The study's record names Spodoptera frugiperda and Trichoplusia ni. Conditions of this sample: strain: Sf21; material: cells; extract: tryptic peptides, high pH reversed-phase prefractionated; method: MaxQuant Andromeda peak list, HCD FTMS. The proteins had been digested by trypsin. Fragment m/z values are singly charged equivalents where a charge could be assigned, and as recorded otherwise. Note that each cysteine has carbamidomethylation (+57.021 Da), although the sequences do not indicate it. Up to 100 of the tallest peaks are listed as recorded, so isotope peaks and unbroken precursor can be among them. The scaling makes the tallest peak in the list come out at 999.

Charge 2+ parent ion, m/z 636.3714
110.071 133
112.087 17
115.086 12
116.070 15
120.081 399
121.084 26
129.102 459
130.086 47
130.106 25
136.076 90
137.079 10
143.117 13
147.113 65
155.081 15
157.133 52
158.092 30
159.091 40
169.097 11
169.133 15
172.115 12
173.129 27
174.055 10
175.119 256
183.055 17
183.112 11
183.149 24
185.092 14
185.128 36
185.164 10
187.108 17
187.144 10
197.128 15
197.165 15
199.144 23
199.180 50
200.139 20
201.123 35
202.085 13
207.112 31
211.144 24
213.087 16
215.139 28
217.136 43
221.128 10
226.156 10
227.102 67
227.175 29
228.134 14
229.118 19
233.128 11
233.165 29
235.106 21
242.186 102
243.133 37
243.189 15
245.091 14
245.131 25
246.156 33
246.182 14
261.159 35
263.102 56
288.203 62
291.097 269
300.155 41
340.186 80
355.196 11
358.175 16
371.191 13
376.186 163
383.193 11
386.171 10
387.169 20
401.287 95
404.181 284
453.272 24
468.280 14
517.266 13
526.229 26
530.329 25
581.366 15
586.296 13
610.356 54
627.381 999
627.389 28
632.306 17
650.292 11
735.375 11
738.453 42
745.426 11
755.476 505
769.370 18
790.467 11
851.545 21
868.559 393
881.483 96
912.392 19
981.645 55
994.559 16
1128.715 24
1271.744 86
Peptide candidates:
1. [+27.9949]-DFLLKPEILR (very likely)
Modified residues: formylation on the N-terminus
Calculated mass: 1270.7285 Da
Precursor mass error: -0.2 ppm
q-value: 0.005
Protein: RNA helicase (LOC118274820, A0A2H1VKS8)
Position in protein: 47-56
Order not shown by the fragments: none
Ion assignments: 112.087 R-NH3 immonium, 120.081 F immonium, 121.084 F immonium isotope, 158.092 y1-NH3, 175.119 y1, 199.180 internal-LL-CO, 215.139 internal-EI-CO, 226.156 internal-KP, 227.102 internal-PE, 227.175 internal-LL, 233.165 internal-FL-CO, 242.186 internal-LK, 243.133 internal-EI, 243.189 internal-LK isotope, 261.159 internal-FL, 263.102 a2, 288.203 y2, 291.097 b2, 340.186 internal-PEI, 355.196 internal-KPE, 376.186 a3, 386.171 b3-H2O, 401.287 y3, 404.181 b3, 453.272 internal-PEIL, 468.280 internal-LKPE, 517.266 b4, 530.329 y4, 610.356 y5-NH3, 627.381 y5, 738.453 y6-NH3, 755.476 y6, 868.559 y7, 981.645 y8, 1128.715 y9